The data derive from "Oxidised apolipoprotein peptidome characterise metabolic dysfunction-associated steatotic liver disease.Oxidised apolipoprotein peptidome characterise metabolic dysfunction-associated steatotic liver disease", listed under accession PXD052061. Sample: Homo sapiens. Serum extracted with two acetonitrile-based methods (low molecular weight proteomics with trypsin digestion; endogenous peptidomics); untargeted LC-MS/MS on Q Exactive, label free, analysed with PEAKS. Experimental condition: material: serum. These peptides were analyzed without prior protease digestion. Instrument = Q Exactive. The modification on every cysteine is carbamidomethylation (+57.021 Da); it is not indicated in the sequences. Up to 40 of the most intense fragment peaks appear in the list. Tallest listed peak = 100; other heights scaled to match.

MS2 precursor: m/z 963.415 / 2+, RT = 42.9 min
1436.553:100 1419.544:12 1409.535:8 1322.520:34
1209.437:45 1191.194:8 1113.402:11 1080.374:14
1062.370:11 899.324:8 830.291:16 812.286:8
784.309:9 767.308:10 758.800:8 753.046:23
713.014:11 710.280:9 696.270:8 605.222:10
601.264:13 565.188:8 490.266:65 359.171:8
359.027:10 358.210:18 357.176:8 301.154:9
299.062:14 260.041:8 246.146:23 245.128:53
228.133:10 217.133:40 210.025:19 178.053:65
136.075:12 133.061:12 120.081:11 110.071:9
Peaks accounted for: b12 = 1436.553, y4 = 490.266, PF internal = 245.128, b10 = 1209.437, PF-CO internal = 217.133, b11 = 1322.520, y2 = 246.146, PFI internal = 358.210, b7 = 830.291, b9 = 1080.374, y1 = 133.061, imm Y = 136.075, b12-NH3 = 1419.544, b9-H2O = 1062.370, imm F = 120.081, y2-H2O = 228.133, b13 2+ = 767.308, b10 2+ = 605.222, imm H = 110.071, b12-NH3 2+ = 710.280, b13-NH3 2+ = 758.800, b7-H2O = 812.286, NPF internal = 359.171, ELN internal = 357.176, b8-H2O = 899.324
Top hit: ESHESMESYELNPFIN
Assignment confidence: confident
Theoretical neutral mass: 1924.8149 Da | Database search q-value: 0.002 | Measured neutral mass: 1924.815 Da | Residues the ladder does not order: E1-E7, S8-Y9